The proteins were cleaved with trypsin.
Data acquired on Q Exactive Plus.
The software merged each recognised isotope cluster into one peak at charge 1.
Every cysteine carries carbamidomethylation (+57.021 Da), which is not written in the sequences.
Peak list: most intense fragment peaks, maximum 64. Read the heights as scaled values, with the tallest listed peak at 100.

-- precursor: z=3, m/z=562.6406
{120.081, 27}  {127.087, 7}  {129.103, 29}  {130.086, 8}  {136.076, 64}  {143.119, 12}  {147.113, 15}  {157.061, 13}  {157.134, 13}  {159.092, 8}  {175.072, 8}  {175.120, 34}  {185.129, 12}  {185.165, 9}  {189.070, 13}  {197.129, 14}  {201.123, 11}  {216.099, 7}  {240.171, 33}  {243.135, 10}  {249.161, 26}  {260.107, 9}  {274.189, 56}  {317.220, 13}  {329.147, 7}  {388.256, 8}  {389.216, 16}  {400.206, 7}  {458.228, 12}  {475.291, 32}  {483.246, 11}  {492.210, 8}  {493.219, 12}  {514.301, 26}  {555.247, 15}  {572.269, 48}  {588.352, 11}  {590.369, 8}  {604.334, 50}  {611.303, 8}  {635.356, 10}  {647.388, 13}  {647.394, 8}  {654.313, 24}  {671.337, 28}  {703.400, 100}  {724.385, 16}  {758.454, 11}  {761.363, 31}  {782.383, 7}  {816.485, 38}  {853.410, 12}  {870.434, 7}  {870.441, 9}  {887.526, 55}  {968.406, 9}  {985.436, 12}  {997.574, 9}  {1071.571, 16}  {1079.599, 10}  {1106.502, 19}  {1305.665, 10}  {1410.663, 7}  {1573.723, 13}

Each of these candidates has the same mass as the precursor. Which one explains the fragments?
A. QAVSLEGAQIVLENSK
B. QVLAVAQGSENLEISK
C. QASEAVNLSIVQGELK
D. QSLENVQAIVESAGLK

Candidate D. Ion matches (b and y): 1 for A, 2 for B, 1 for C and 13 for D.

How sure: very strong
Ion assignments: 703.400 y7; 887.526 y9; 604.334 y6; 572.269 b5; 816.485 y8; 475.291 y5; 129.103 y1-H2O; 671.337 b6; 654.313 b6-NH3; 147.113 y1; 555.247 b5-NH3; 317.220 y3; 157.134 int(AI-CO); 458.228 b4; 853.410 b8-NH3; 185.129 int(AI); 201.123 int(SL); 243.135 int(LE); 997.574 y10-H2O; 130.086 y1-NH3; 388.256 y4; 870.434 b8; 216.099 b2